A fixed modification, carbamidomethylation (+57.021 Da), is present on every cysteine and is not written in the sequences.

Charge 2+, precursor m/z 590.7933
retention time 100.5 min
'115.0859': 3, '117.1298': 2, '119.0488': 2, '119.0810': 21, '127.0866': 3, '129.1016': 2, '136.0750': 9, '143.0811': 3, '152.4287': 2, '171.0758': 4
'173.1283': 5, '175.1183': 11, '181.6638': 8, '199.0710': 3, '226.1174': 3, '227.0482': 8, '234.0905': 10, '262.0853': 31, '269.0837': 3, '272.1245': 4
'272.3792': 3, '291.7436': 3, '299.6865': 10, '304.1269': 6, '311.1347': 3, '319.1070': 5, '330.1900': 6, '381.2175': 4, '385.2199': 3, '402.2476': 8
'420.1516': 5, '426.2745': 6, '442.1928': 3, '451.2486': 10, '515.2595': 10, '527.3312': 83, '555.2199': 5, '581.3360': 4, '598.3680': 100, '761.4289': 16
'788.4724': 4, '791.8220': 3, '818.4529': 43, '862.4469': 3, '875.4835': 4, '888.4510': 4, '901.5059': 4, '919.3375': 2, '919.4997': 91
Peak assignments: y(1) at 175.1183 | y(3) at 402.2476 | y(5) at 598.3680 | y(5)^2+ at 299.6865 | y(6) at 761.4289 | y(6)^2+ at 381.2175 | y(7) at 818.4529 | y(8) at 919.4997 | b(2) at 262.0853 | b(4) at 420.1516 | y(3)-17 at 385.2199 | y(5)-17 at 581.3360 | y(8)-18^2+ at 451.2486 | a(2) at 234.0905 | int CTG at 319.1070 | Imm-Y at 136.0750
Shortlist:
* TCTGYPVVQR, probability 99%
Chemical formula: C50H81N15O16S
Matched intensity: 61%
From protein: Putative thiosulfate sulfurtransferase SseA (sseA, P9WHF7)
Location: 144-153
Taxon: Mycobacterium tuberculosis
Precursor neutral mass: 1179.572 Da

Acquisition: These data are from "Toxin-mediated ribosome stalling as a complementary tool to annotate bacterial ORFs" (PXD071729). The sample comes from Mycobacterium tuberculosis H37Rv. The peptides come from proteins digested with trypsin. The peptides were measured on Orbitrap Eclipse.